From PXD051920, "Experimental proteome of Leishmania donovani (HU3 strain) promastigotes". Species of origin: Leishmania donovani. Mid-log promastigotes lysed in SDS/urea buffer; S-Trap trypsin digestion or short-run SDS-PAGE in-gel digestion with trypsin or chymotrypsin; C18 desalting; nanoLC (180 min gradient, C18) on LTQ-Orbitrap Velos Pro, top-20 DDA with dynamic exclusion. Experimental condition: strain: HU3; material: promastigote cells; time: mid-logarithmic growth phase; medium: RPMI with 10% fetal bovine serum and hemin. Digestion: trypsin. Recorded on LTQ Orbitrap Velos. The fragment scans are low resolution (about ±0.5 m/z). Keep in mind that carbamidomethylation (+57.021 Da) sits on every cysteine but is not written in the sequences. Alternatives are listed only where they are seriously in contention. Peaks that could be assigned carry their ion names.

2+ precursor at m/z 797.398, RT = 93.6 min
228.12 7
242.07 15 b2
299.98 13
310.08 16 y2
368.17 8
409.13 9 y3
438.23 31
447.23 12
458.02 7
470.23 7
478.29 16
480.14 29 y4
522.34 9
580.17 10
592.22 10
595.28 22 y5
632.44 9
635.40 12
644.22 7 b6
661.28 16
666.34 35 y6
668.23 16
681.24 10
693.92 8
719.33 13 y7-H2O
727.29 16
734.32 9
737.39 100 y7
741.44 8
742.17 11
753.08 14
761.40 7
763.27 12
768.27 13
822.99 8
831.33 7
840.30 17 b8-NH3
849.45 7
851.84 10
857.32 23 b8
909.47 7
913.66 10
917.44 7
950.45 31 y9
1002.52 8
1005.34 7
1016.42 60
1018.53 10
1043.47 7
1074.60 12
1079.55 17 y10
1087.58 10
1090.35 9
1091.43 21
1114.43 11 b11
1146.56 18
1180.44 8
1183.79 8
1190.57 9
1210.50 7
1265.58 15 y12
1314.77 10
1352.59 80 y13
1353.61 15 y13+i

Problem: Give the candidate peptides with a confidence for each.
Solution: LQSDAENVAADAVYK
Confidence: 0.99

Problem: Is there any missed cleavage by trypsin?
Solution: Missed sites: 0.

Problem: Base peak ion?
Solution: The ion at m/z 737.39 is y7, corresponding to the last 7 residues (AADAVYK), charge 1+.

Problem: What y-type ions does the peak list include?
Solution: y2, y3, y4, y5, y6, y7, y9, y10, y12 and y13.